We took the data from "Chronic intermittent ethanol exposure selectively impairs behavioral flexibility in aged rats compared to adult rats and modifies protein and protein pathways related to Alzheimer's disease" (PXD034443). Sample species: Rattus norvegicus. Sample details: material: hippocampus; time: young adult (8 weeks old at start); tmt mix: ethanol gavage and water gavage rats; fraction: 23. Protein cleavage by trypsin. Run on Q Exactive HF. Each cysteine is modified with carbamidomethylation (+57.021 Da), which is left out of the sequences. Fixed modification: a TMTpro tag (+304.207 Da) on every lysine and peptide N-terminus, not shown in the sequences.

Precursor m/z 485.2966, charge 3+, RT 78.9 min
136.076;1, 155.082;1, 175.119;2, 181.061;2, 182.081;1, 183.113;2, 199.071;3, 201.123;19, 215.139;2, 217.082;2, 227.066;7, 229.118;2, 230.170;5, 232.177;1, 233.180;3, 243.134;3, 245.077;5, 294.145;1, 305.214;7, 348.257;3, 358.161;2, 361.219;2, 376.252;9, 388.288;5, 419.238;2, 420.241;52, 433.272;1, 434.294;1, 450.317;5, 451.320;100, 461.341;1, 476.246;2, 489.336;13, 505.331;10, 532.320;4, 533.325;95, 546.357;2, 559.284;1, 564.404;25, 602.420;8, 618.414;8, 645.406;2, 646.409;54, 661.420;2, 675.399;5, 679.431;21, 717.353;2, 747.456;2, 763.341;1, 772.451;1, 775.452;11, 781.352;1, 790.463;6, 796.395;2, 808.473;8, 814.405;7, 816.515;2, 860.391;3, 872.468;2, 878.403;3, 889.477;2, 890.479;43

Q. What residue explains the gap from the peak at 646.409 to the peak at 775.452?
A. Observed difference: 129.043. Matching residue: glutamate (E). Residue mass: 129.043.

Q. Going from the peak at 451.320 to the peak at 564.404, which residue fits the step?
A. gap=113.084; residue=leucine or isoleucine (L/I); residue mass=113.084

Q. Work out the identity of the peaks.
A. y1 +K (451.32), y2 +L (564.40), y3 +D (679.43), y4 +E (808.47), b1 +D (420.24), b2 +L (533.33), b3 +L (646.41), b4 +E (775.45), b5 +D (890.48), y1-NH3 (434.29), y3-H2O (661.42), y4-H2O (790.46), b5-H2O (872.47), a2 (505.33), a3 (618.41), a4 (747.46), int(DL-CO) (201.12), int(LE-CO) (215.14), int(ED-CO) (217.08), int(ED-H2O) (227.07), int(DL) (229.12), int(LE) (243.13), int(ED) (245.08), int(LED) (358.16), intact tag (305.21)

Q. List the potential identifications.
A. DLLEDLK [0.90] or DLIEDLK [0.05]
The sequence fits with Ile and with Leu.

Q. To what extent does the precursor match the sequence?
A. Using the theoretical m/z of 485.2968, one obtains an error of -0.4 ppm.

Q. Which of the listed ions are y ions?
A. y1, y2, y3 and y4.

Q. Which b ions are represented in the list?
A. b1, b2, b3, b4 and b5.

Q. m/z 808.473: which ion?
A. m/z 808.473: y4, the last 4 residues (EDLK), charge 1+.